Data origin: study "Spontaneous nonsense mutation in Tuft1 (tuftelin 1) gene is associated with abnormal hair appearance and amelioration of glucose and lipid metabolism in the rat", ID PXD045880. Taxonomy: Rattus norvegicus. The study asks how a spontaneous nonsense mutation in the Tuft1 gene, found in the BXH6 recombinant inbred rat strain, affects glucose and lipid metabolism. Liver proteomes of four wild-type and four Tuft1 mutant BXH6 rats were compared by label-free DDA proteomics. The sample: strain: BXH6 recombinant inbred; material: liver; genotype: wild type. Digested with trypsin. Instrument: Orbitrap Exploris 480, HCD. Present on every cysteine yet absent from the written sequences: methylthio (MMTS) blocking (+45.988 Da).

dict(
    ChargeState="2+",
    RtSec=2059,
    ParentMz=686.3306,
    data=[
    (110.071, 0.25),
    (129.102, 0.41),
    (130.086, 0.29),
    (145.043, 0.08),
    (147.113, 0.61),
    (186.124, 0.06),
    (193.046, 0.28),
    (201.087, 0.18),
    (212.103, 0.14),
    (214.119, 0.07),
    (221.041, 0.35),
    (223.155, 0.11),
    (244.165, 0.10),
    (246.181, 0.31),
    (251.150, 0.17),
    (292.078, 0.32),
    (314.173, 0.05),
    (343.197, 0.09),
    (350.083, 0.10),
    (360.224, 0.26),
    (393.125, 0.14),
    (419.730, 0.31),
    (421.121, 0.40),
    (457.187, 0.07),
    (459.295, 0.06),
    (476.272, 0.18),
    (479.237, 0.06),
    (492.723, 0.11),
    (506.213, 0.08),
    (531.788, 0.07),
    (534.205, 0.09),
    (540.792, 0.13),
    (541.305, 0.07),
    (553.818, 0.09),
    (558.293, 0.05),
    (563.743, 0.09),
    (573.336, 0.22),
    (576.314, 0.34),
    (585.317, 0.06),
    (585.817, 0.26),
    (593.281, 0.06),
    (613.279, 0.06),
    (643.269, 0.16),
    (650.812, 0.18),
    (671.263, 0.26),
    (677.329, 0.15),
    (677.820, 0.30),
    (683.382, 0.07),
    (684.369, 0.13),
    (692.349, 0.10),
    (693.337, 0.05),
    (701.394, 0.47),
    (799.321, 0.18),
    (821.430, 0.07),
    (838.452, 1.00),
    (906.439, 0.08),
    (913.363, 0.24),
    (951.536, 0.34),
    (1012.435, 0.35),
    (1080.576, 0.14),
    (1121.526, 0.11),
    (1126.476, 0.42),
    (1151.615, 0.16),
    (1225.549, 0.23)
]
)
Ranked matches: {"ACAELHQNVNVK": "99%"}
Mods: only the fixed ones
Chemical formula: C56H94N18O18S2
Theoretical neutral mass: 1370.6435 Da
Mass error: +2.3 ppm
Share of listed intensity explained: 89%
Bond coverage: 11 of 11
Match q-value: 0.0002
Protein match: Vacuolar protein sorting-associated protein 35 (Vps35, A0A8I6AI89)
Residues: 285-296
Organism: Rattus norvegicus
Precursor neutral mass: 1370.647 Da
Residues the ladder does not order: none
Peak identities:
mz,ion
147.113,y1+ +K
246.181,y2+ +V
360.224,y3+ +N
459.295,y4+ +V
573.336,y5+ +N
701.394,y6+ +Q
838.452,y7+ +H
419.730,y7++
951.536,y8+ +L
476.272,y8++
1080.576,y9+ +E
540.792,y9++
1151.615,y10+ +A
576.314,y10++
650.812,y11++ +C
221.041,b2+ +AC
292.078,b3+ +A
421.121,b4+ +E
534.205,b5+ +L
671.263,b6+ +H
799.321,b7+ +Q
913.363,b8+ +N
457.187,b8++
1012.435,b9+ +V
1126.476,b10+ +N
563.743,b10++
1225.549,b11+ +V
613.279,b11++
129.102,y1-H2O+
130.086,y1-NH3+
343.197,y3-NH3+
684.369,y6-NH3+
821.430,y7-NH3+
531.788,y9-H2O++
193.046,a2+
393.125,a4+
506.213,a5+
643.269,a6+
677.329,precursor-H2O++
677.820,precursor-NH3++
186.124,internal NV-CO
201.087,internal AE
214.119,internal NV
223.155,internal LH-CO
251.150,internal LH
314.173,internal AEL
350.083,internal CAE
479.237,internal HQNV
110.071,H immonium